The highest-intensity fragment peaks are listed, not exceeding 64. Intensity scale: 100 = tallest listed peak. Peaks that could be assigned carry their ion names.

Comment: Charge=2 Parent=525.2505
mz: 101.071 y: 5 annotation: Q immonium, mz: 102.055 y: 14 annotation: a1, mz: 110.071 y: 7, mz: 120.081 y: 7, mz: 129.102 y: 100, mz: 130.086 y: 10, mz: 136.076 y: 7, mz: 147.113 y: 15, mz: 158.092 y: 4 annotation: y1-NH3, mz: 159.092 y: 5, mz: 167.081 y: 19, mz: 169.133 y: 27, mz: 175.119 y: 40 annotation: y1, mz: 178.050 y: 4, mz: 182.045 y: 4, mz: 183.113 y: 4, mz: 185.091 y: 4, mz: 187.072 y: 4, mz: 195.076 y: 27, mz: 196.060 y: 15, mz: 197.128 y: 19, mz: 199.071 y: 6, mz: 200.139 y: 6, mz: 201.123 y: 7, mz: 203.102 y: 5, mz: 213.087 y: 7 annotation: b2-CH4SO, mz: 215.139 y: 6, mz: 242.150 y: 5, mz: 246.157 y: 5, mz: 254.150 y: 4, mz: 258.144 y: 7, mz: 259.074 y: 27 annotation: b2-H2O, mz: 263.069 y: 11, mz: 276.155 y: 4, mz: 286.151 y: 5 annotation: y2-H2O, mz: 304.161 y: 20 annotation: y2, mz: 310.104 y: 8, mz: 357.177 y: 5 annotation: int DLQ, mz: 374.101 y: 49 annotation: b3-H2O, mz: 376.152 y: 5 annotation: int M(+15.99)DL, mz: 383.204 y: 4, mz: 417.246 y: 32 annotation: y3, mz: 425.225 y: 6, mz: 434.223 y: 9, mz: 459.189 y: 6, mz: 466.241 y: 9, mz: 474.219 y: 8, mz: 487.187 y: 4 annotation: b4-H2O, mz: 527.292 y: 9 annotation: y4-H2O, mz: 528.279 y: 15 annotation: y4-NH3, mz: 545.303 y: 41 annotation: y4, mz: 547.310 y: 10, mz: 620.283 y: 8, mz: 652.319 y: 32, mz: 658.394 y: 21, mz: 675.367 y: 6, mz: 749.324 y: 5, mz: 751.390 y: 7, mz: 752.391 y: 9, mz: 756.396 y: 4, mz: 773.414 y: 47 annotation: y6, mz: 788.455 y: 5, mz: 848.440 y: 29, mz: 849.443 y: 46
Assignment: EM(+15.99)DLQIER
Certainty: high
Competing matches: none found
Modifications: oxidation on M2 | Monoisotopic mass: 1048.4859 Da | Error: +0.5 ppm | Protein: Protein phosphatase 1H (PPM1H, Q9ULR3) | Protein's organism: Homo sapiens | Measured neutral mass: 1048.486 Da
Probable co-eluting peptide: AKPVWYAGR, charge 2, m/z 524.29; its peaks: 200.139 -> b2; 466.241 -> y4; 652.319 -> y5; 751.390 -> y6; 848.440 -> y7

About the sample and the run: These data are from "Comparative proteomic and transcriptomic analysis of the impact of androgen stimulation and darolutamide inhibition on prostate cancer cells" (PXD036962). Organism of origin: Homo sapiens. Androgen-sensitive VCaP prostate cancer cells were stimulated with the synthetic androgen R1881 and treated with the AR antagonist darolutamide, and profiled by label-free proteomics at two time points. The study compares protein responses with transcript responses to androgen stimulation and AR inhibition. Sample conditions: strain: VCaP; material: prostate cancer cell line. Proteolysis: trypsin. Instrument: Q Exactive Plus (fragmentation by HCD).